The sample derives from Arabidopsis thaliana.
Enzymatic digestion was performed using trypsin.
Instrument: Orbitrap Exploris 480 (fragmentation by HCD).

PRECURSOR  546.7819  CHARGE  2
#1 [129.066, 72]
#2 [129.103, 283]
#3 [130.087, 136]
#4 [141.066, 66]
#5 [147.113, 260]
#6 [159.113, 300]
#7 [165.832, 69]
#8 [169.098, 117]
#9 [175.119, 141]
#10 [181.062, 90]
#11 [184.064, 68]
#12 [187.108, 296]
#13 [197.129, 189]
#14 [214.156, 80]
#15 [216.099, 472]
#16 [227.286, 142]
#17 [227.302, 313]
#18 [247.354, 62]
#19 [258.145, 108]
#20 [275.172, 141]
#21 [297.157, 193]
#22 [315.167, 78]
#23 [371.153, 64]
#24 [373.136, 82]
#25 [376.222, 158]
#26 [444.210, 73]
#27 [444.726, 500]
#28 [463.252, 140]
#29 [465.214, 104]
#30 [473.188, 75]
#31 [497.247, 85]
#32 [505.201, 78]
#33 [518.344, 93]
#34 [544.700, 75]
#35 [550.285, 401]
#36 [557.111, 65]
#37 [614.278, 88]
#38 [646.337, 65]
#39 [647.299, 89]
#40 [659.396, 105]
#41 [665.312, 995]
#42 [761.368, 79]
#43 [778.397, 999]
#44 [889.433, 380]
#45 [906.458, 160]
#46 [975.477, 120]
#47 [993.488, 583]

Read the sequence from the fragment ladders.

The precursor is at m/z 546.7819, its charge is 2+, and its neutral mass is 1091.549 Da.

y series | from C-terminus | start H2O + H+ (19.018):
y1 147.113: +128.095 = K
y2 275.172: +128.059 = Q
y3 376.222: +101.050 = T
y4 463.252: +87.030 = S
y5 550.285: +87.033 = S
y6 665.312: +115.027 = D
y7 778.397: +113.085 = L/I
y8 906.458: +128.061 = Q
y9 993.488: +87.030 = S
Mass difference, last y ion to MH+: 99.07 = V

The b series is read from the N-terminus and starts from a proton (1.007):
b2 187.108: +186.101 = a gap (could be S + V, in either order)
b3 315.167: +128.059 = Q

The matching sequence is VSQLDSSTQK, which has a calculated mass of 1091.546 Da. Caveat: nothing in these steps tells L from I.

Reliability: high, 99%
Ions assigned:
* 147.113 = y1
* 275.172 = y2
* 376.222 = y3
* 463.252 = y4
* 550.285 = y5
* 665.312 = y6
* 778.397 = y7
* 906.458 = y8
* 993.488 = y9
* 497.247 = y9 2+
* 187.108 = b2
* 315.167 = b3
* 129.103 = y1-H2O
* 130.087 = y1-NH3
* 258.145 = y2-NH3
* 647.299 = y6-H2O
* 761.368 = y7-NH3
* 889.433 = y8-NH3
* 444.726 = y8-H2O 2+
* 975.477 = y9-H2O
* 169.098 = b2-H2O
* 297.157 = b3-H2O
* 159.113 = a2
* 216.099 = internal SQ
* 444.210 = internal SQLD